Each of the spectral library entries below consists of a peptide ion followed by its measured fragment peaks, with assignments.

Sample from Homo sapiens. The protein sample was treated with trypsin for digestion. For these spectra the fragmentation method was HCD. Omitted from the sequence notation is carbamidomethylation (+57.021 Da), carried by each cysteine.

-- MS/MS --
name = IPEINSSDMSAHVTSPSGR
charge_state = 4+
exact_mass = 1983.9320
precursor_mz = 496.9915
m/z,Abund %,Ion
143.118,5,
147.113,27,
157.061,7,
157.097,6,
158.092,7,y1-NH3
169.133,5,
171.077,9,
171.113,6,
173.128,6,
175.090,9,
175.119,21,y1
183.149,8,a2
185.165,6,
186.087,5,
197.128,11,
199.109,14,
199.181,67,
201.124,10,
203.085,8,
208.617,7,y4++
209.104,10,
209.140,17,
211.144,10,b2
215.140,8,
219.080,10,
227.103,39,
227.176,21,
228.135,5,
232.141,5,y2
237.136,18,
242.150,7,
243.134,5,
244.166,6,
248.161,8,
249.161,6,
258.145,8,
260.196,5,
278.124,7,int SAH-H2O
296.135,19,int SAH
308.124,8,
316.027,5,
316.095,5,
319.173,17,y3
332.193,17,
340.187,37,b3
341.222,25,
366.190,5,
395.206,6,int SAHV
399.195,10,
416.225,35,y4
417.234,10,
420.721,15,y8++
425.276,6,a4
427.177,7,int MSAH
445.279,14,
453.272,12,b4
454.226,15,
456.239,5,y9++
460.239,16,
499.755,11,y10++
503.259,22,y5
514.208,5,
523.249,5,
526.247,5,
542.199,9,
558.368,5,
559.352,9,
565.274,12,y11++
567.316,16,b5
571.270,5,
573.328,11,
580.310,10,
586.298,6,y6-H2O
604.306,89,y6
622.790,11,y12++
636.337,13,b6-H2O
641.269,5,
653.278,12,
654.364,8,
666.305,5,y13++
679.422,8,
681.356,11,
685.368,5,y7-H2O
686.414,8,
703.375,55,y7
705.373,6,
730.437,5,
732.371,6,
752.345,16,
766.413,16,
768.390,100,
792.500,8,
801.322,5,
840.433,19,y8
856.407,12,b8
881.481,14,
911.483,5,
929.364,5,
930.369,9,
998.504,7,y10
Reliability: secure, 99%

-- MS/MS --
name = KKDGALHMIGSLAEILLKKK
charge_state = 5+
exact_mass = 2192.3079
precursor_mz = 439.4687
m/z,Abund %,Ion
50.424,1,
56.050,3,
59.101,2,
60.045,8,immonium S
60.608,1,
70.060,1,
70.066,4,
72.081,6,
76.197,1,
80.198,1,
80.236,1,
80.242,2,
80.324,1,
84.045,7,immonium E-H2O
84.081,31,immonium K-NH3
86.097,100,immonium L/I
96.715,1,
102.055,11,immonium E
104.053,9,immonium M
110.072,12,immonium H
110.701,1,
113.012,2,
116.320,2,
120.081,3,
129.102,31,b2++
130.087,3,y1-NH3
136.076,2,
136.774,2,
147.112,7,y1
159.091,2,
161.074,2,
173.092,6,int AE-CO
173.128,2,
180.646,2,
201.088,12,int AE
215.138,7,
240.135,2,
242.186,3,int LK
257.197,4,b2
275.208,4,y2
277.649,2,
294.104,2,
314.173,2,int LAE
317.180,6,
348.208,4,
353.208,3,
367.201,5,b7-NH3++
367.703,8,
371.781,2,y6++
375.716,14,b7++
393.059,2,
394.725,3,
403.240,3,
403.303,2,y3
418.791,2,
427.299,3,y7-H2O++
433.226,3,
436.303,6,y7++
441.234,6,b8++
463.315,3,
471.820,13,y8++
483.778,2,
487.863,2,
510.458,2,
516.390,3,y4
526.286,2,b10++
552.282,5,
560.796,2,b11-H2O++
561.297,8,b11-NH3++
569.802,8,b11++
600.889,2,
626.345,3,b12++
629.469,11,y5
721.358,2,
722.576,6,
742.554,4,y6
1027.583,2,
1040.515,2,
1534.711,3,
1729.897,2,
1794.144,2,
Reliability: secure, 99%